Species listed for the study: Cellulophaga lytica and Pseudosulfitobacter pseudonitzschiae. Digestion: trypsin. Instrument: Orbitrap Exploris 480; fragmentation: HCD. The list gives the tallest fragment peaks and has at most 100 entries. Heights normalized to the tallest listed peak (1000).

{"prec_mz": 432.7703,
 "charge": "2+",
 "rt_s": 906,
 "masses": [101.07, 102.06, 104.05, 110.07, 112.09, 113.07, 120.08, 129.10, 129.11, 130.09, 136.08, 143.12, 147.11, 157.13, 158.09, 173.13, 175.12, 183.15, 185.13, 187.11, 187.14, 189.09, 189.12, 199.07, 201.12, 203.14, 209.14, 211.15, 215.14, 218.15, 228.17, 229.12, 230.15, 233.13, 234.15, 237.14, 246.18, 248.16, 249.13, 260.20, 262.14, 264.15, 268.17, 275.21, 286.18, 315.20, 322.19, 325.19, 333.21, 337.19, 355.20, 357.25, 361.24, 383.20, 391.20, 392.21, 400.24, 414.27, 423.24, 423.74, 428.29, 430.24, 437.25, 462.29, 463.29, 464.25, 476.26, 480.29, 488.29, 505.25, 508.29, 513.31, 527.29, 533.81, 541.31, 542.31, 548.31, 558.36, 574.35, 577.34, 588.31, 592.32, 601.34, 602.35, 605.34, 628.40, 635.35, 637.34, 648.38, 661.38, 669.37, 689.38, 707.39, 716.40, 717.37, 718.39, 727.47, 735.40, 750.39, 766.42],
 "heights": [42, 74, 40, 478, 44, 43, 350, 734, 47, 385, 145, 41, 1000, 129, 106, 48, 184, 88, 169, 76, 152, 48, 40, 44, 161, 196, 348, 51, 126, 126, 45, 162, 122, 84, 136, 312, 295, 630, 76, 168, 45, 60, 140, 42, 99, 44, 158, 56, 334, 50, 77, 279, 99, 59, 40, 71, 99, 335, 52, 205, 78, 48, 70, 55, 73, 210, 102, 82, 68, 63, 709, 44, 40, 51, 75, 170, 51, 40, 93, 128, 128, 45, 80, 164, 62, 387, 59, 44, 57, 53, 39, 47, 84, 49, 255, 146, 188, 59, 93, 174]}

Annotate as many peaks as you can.
* 110.07 = immonium H
* 129.10 = y1-H2O
* 130.09 = y1-NH3
* 147.11 = y1
* 209.14 = a2
* 237.14 = b2
* 260.20 = y2
* 357.25 = y3
* 428.29 = y4
* 437.25 = b4
* 480.29 = a5
* 508.29 = b5
* 577.34 = a6
* 605.34 = b6
* 628.40 = y6
* 727.47 = y7

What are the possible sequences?
HVSLAPIK, 0.99

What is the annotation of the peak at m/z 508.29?
m/z 508.29 is identified as b5, representing the first 5 residues (HVSLA), charge 1+.

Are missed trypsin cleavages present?
Count: 0.

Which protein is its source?
histidine kinase (Celly_2951, F0RCA4, Cellulophaga lytica), residues 121 to 128.